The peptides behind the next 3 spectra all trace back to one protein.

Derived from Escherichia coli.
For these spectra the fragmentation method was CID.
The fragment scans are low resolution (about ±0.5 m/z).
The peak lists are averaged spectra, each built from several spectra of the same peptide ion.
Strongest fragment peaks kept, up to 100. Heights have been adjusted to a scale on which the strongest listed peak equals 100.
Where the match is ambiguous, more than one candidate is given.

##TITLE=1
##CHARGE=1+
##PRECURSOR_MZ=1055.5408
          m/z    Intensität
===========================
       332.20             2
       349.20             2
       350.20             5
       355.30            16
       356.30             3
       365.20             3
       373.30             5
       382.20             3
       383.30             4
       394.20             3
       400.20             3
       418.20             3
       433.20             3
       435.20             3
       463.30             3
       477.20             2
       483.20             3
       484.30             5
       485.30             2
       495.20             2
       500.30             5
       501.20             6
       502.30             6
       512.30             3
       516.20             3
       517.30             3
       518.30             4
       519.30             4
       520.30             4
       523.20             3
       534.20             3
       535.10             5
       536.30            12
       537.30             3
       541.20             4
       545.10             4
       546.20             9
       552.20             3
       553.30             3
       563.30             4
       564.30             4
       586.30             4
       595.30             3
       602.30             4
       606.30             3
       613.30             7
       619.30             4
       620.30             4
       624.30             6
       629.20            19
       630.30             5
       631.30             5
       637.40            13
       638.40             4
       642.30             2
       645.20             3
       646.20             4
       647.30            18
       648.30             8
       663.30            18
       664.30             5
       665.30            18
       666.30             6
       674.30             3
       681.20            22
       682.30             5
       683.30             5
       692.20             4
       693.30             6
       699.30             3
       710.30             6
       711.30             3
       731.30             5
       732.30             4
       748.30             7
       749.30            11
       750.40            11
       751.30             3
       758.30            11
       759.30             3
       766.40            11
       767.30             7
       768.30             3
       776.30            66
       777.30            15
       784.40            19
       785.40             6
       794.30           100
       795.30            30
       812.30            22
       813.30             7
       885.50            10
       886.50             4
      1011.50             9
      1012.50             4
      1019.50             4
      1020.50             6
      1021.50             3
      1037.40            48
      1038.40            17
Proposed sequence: GLTFTYEPK (0.99)
Matched peaks: 355.30 = y3-H2O; 356.30 = y3-H2O isotope; 536.30 = y4; 537.30 = y4 isotope; 637.40 = y5; 638.40 = y5 isotope; 665.30 = b6-H2O; 666.30 = b6-H2O isotope; 766.40 = y6-H2O; 784.40 = y6 or a7; 794.30 = b7-H2O; 795.30 = b7-H2O isotope; 812.30 = b7; 813.30 = b7 isotope; 885.50 = y7; 886.50 = y7 isotope

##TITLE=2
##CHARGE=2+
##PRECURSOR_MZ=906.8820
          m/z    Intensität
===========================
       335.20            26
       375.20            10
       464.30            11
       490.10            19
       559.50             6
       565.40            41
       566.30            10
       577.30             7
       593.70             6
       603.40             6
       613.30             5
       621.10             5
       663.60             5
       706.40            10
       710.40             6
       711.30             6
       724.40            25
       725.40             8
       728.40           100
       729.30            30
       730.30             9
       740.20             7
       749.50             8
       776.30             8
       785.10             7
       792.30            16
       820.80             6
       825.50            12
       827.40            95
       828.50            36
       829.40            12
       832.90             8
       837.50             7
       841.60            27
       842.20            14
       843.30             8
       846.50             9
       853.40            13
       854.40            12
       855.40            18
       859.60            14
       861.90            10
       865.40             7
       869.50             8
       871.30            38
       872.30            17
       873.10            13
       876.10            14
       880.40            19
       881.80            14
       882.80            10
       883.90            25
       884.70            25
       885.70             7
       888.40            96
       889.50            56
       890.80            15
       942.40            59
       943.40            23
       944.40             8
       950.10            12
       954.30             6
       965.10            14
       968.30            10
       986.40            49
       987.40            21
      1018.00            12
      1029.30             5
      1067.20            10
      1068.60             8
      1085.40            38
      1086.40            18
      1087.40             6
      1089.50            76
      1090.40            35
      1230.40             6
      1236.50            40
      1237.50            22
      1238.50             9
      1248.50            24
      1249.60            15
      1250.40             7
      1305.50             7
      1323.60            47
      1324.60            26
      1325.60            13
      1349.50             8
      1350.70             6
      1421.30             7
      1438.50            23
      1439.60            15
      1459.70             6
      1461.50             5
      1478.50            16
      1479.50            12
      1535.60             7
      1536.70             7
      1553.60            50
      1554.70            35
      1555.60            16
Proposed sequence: MKDDSFFDVYTEC(cam)R (0.99)
Matched peaks: 335.20 = y2; 375.20 = b3; 464.30 = y3; 490.10 = b4; 565.40 = y4; 566.30 = y4 isotope; 577.30 = b5; 706.40 = b6-H2O; 710.40 = y5-H2O; 711.30 = y5-NH3; 724.40 = b6; 725.40 = b6 isotope; 728.40 = y5; 729.30 = y5 isotope; 827.40 = y6; 828.50 = y6 isotope; 841.60 = y13 2+; 853.40 = b7-H2O; 871.30 = b7; 872.30 = b7 isotope; 942.40 = y7; 943.40 = y7 isotope; 968.30 = b8-H2O; 986.40 = b8; 987.40 = b8 isotope; 1068.60 = b9-NH3; 1085.40 = b9; 1086.40 = b9 isotope; 1089.50 = y8; 1090.40 = y8 isotope; 1230.40 = b10-H2O; 1236.50 = y9; 1237.50 = y9 isotope; 1248.50 = b10; 1249.60 = b10 isotope; 1305.50 = y10-H2O; 1323.60 = y10; 1324.60 = y10 isotope; 1349.50 = b11; 1350.70 = b11 isotope; 1438.50 = y11; 1439.60 = y11 isotope; 1478.50 = b12; 1479.50 = b12 isotope; 1535.60 = y12-H2O; 1536.70 = y12-NH3; 1553.60 = y12; 1554.70 = y12 isotope

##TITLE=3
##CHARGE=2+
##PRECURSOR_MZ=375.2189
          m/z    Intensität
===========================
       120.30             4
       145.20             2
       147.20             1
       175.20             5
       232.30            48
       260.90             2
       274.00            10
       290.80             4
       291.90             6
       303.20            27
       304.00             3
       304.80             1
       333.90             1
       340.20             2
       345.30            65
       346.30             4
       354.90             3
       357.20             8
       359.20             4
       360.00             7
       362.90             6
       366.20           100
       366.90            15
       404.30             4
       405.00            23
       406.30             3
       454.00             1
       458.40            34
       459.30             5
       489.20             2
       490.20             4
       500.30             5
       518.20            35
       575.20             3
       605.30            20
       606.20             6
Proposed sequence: GSFLLGR (0.99)
Matched peaks: 175.20 = y1; 232.30 = y2; 274.00 = b3-H2O; 303.20 = y5 2+; 345.30 = y3; 366.20 = parent-H2O 2+; 405.00 = b4; 458.40 = y4; 459.30 = y4 isotope; 500.30 = b5-H2O; 518.20 = b5; 575.20 = b6; 605.30 = y5; 606.20 = y5 isotope

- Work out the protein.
  Tryptophanase (tnaA, P0A853).

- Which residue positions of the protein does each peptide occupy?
  MKDDSFFDVYTECR (282-295), GSFLLGR (397-403), GLTFTYEPK (451-459).

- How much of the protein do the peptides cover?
  30 of 471 amino acid residues (6%).